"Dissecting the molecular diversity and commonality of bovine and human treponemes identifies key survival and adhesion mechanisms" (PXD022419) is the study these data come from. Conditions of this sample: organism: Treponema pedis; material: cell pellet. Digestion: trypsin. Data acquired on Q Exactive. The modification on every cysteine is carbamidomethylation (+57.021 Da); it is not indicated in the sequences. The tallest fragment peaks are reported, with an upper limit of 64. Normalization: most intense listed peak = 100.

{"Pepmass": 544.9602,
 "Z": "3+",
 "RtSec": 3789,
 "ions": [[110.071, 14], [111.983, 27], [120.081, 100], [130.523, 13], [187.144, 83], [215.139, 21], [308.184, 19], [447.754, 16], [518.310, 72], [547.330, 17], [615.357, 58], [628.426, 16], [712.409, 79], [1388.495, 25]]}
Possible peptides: {"TIEFTLTDPPPFVR": "probable"}
Mods: none
Elemental formula: C77H117N17O22
From protein: MscS family small conductance mechanosenstiveion channel (tpn32, S6A0L1)
Residues: 228-241
Precursor neutral mass: 1631.859 Da
Residues whose order the peaks leave open: T1-I2, E3-D8, P11-R14
Fragment assignments: 518.31 (y4), 615.36 (y5), 308.18 (y5++), 712.41 (y6), 215.14 (b2), 187.14 (a2), 120.08 (immonium F)